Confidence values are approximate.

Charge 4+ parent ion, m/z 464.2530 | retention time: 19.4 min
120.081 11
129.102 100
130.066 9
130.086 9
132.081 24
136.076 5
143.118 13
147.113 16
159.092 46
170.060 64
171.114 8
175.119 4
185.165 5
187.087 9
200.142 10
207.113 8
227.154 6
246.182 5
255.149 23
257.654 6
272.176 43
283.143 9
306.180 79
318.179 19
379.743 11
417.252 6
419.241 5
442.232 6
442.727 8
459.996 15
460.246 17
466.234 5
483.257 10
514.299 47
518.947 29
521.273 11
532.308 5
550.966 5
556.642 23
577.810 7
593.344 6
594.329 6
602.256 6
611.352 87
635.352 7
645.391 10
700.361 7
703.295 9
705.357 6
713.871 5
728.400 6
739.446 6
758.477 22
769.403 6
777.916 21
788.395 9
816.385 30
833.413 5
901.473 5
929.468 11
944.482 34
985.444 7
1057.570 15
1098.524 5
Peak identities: 129.102 y1-H2O+, 611.352 y6+, 306.180 y6++, 514.299 y5+, 159.092 imm W, 272.176 a2+, 518.947 y14+++, 556.642 y15+++, 777.916 y14++, 318.179 y3+, 460.246 prec-NH3++++ isotope, 147.113 y1+, 459.996 prec-NH3++++, 130.086 y1-NH3+, 985.444 b8-NH3+, 257.654 y5++, 739.446 y7+, 594.329 y6-NH3+, 769.403 y14-NH3++, 1098.524 b9-NH3+
Peptide call: WISENRDTLKPPVGNK
Match probability: 0.99
Modifications: none | Formula: C82H132N24O25 | Calculated monoisotopic mass: 1852.9795 Da | Precursor mass error: +1.8 ppm | Backbone bonds with an ion: 7 of 15 | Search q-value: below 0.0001 | Order not fixed by the main ion series: S3-L9, P12-V13, G14-N15

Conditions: Organisms in this study: Cellulophaga lytica and Pseudosulfitobacter pseudonitzschiae. Sample details: material: cells from agar colonies; medium: RMAR agar (1.2% agar). Proteins were subjected to digestion with trypsin. Instrument: Orbitrap Exploris 480; fragmentation: HCD.